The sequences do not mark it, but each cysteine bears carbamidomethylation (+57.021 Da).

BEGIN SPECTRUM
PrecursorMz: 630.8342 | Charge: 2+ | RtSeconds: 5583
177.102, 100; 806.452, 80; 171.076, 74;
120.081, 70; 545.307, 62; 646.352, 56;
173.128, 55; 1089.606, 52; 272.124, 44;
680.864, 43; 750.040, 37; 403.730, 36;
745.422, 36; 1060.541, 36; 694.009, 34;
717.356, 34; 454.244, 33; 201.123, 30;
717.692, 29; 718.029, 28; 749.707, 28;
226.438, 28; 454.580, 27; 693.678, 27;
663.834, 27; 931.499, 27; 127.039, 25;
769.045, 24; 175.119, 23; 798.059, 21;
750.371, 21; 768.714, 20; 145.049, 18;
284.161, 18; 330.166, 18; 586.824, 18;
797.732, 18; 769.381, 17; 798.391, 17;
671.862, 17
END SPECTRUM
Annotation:
mz,ion
175.119,y1 +R
646.352,y6
745.422,y7 +V
931.499,y8 +W
1060.541,y9 +E
201.123,b2 +TV
330.166,b3 +E
173.128,a2
Candidates:
* TVEWVGSLVDR 0.99
PTMs: none
Chemical formula: C56H89N15O18
Backbone bonds with an ion: 5 of 10
Neutral mass: 1259.654 Da
Order not fixed by the main ion series: T1-V2, G6-D10

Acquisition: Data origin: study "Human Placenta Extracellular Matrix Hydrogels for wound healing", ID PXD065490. The sample derives from Homo sapiens. The sample: material: decellularized placental extracellular matrix. Peptides were produced with trypsin as the protease. Measurements were performed with Orbitrap Exploris 480 as the instrument.